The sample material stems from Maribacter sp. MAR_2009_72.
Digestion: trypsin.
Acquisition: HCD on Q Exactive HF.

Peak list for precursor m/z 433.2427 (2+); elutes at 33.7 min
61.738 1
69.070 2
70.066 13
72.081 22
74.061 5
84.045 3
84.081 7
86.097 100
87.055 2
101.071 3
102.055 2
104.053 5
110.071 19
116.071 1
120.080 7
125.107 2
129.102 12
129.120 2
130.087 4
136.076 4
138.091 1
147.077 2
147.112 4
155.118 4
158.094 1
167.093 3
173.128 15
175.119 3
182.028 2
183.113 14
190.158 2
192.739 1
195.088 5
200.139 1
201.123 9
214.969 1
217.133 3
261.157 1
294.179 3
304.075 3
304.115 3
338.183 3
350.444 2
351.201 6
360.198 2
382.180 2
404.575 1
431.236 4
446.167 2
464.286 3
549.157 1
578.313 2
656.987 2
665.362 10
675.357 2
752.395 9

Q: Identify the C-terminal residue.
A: K, that is, lysine.

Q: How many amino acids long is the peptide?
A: 8 amino acid residues.

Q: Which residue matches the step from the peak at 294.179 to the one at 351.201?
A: They sit 57.022 apart, and that matches glycine (G) (residue mass 57.021).

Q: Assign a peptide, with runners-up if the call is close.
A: LSSNLGFK
Confidence: 0.99
Also possible: -

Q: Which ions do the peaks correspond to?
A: y1 147.11, y2 294.18, y3 351.20, y4 464.29, y6 665.36, y7 752.40, b2 201.12, y1-H2O 129.10, y1-NH3 130.09, b2-H2O 183.11, a2 173.13, imm K-NH3 84.08, imm L/I 86.10, imm N 87.06, imm F 120.08

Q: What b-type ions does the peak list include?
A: b2.

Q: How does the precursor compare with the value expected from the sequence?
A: Calculated m/z: 433.2425; error: +0.4 ppm.

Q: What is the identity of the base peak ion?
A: m/z 86.097: imm L/I, the immonium ion of leucine or isoleucine.